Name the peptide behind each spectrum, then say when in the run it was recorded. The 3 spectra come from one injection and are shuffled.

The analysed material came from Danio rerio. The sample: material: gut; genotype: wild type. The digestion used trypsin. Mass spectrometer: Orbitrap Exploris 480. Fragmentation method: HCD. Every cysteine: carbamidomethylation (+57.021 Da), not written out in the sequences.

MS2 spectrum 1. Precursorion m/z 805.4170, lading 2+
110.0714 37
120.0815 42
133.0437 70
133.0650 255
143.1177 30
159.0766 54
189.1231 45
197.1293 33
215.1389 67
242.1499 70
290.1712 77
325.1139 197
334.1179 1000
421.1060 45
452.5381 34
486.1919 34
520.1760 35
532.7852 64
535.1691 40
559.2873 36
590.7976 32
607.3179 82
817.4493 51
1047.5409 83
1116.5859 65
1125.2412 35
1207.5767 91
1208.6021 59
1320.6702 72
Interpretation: LQVEHPITECITGL
ID confidence: confident
Fragment matches:
110.0714	immonium H
133.0437	immonium C(cam)
189.1231	y2
242.1499	b2
290.1712	y3
607.3179	b5
817.4493	b7
1047.5409	b9
1207.5767	b10
1320.6702	b11
Eluted at 100.6 min

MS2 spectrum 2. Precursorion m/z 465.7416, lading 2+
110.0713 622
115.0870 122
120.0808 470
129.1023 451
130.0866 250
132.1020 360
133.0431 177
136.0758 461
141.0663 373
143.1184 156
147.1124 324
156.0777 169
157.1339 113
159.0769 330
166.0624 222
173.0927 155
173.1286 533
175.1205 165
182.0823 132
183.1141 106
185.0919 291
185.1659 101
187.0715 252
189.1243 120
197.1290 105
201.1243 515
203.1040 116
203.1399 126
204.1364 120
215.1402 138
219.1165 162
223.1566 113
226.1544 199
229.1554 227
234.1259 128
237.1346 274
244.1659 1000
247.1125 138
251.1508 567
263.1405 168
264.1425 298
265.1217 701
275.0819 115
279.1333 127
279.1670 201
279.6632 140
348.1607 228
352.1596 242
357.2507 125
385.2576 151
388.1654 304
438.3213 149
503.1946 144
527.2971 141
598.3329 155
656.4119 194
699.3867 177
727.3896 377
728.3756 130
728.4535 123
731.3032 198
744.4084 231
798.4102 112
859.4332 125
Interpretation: ADCNLLPK
ID confidence: confident
Fragment matches:
129.1023	y1-H2O
130.0866	y1-NH3
133.0431	immonium C(cam)
147.1124	y1
159.0769	a2
187.0715	b2
226.1544	y2-H2O
244.1659	y2
357.2507	y3
744.4084	y6
859.4332	y7
Eluted at 41.0 min

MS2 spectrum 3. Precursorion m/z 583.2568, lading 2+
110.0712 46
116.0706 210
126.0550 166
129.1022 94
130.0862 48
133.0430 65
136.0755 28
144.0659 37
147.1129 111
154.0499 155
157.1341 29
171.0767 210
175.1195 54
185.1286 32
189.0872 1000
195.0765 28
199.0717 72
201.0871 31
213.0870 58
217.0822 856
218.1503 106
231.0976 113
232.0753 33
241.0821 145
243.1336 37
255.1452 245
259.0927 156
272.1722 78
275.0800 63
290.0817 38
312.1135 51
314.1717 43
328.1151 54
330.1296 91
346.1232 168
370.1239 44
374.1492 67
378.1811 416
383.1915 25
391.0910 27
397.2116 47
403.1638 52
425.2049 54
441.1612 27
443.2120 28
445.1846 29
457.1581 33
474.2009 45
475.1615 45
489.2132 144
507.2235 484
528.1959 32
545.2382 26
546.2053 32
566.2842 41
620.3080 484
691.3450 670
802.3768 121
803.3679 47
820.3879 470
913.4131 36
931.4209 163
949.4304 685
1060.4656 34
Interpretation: SEEEALECAK
ID confidence: confident
Fragment matches:
129.1022	y1-H2O
130.0862	y1-NH3
133.0430	immonium C(cam)
147.1129	y1
157.1341	internal-AL-CO
185.1286	internal-AL
189.0872	a2
199.0717	b2-H2O
201.0871	internal-EA
217.0822	b2
218.1503	y2
231.0976	internal-EE-CO
232.0753	internal-CA
241.0821	internal-EE-H2O
243.1336	internal-LE
259.0927	internal-EE
290.0817	internal-EC
314.1717	internal-EAL
328.1151	b3-H2O
330.1296	internal-EEA
346.1232	b3
378.1811	y3
403.1638	internal-LEC
443.2120	internal-EEAL
457.1581	b4-H2O
474.2009	internal-ALEC
489.2132	y4-H2O
507.2235	y4
528.1959	b5-H2O
546.2053	b5
620.3080	y5
691.3450	y6
802.3768	y7-H2O
803.3679	y7-NH3
820.3879	y7
931.4209	y8-H2O
949.4304	y8
1060.4656	y9-H2O
Eluted at 29.0 min